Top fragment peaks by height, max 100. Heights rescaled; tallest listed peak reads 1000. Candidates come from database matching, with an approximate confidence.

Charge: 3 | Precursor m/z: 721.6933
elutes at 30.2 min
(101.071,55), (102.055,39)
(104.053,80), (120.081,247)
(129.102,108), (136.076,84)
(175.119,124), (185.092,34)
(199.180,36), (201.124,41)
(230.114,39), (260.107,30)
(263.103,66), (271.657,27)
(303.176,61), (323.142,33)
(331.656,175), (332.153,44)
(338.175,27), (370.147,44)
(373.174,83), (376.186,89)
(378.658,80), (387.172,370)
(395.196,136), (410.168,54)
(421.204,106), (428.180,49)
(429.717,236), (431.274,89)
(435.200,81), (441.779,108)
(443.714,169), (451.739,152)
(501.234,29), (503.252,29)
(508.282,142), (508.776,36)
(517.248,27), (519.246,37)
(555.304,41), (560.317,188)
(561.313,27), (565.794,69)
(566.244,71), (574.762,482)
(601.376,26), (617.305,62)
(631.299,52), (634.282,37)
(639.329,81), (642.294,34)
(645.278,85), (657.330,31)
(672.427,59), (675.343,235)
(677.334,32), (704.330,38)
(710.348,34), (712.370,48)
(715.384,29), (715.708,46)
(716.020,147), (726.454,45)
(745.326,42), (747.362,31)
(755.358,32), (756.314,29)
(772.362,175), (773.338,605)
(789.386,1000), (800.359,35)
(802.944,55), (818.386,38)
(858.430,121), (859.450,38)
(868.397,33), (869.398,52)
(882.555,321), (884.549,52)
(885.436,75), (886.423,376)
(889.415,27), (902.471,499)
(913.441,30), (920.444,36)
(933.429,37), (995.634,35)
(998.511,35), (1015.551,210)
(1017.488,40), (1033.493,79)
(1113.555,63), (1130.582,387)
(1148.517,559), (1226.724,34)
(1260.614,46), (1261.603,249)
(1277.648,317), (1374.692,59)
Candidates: {"MQRDNQIFDLINDEKQR": 0.99}
Modified residues: none
Share of listed intensity explained: 76%
Backbone bonds with an ion: 13 of 16
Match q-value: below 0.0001
Precursor neutral mass: 2162.058 Da
Interpreted peaks:
- Q immonium, 101.07
- E immonium, 102.06
- M immonium, 104.05
- F immonium, 120.08
- y1, 175.12
- b2, 260.11
- int(FD), 263.10
- y4-H2O(2+), 271.66
- y2, 303.18
- b5(2+), 323.14
- y5(2+), 338.18
- int(DEK), 373.17
- int(IFD), 376.19
- b6-NH3(2+), 378.66
- b6(2+), 387.17
- y6(2+), 395.20
- y3, 431.27
- b7-NH3(2+), 435.20
- b7(2+), 443.71
- y7(2+), 451.74
- int(DEKQ), 501.23
- y8(2+), 508.28
- b8(2+), 517.25
- y4, 560.32
- y9(2+), 565.79
- b9-NH3(2+), 566.24
- b9(2+), 574.76
- b10(2+), 631.30
- y10(2+), 639.33
- b5, 645.28
- y5-H2O, 657.33
- y5, 675.34
- prec-NH3(3+), 716.02
- b6-NH3, 756.31
- y6-NH3, 772.36
- b6, 773.34
- y6, 789.39
- a7, 858.43
- b7-NH3, 869.40
- y7-NH3, 885.44
- b7, 886.42
- y7, 902.47
- y8, 1015.55
- b8, 1033.49
- y9-NH3, 1113.56
- y9, 1130.58
- b9, 1148.52
- y10-NH3, 1260.61
- b10, 1261.60
- y10, 1277.65
- b11, 1374.69

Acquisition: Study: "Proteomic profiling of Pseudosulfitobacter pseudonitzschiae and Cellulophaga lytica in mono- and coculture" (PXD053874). Species listed for the study: Cellulophaga lytica and Pseudosulfitobacter pseudonitzschiae. Experimental condition: material: cells from agar colonies; medium: RMAR agar (1.2% agar). Proteins were proteolysed with trypsin. Instrument and fragmentation method: Orbitrap Exploris 480, HCD.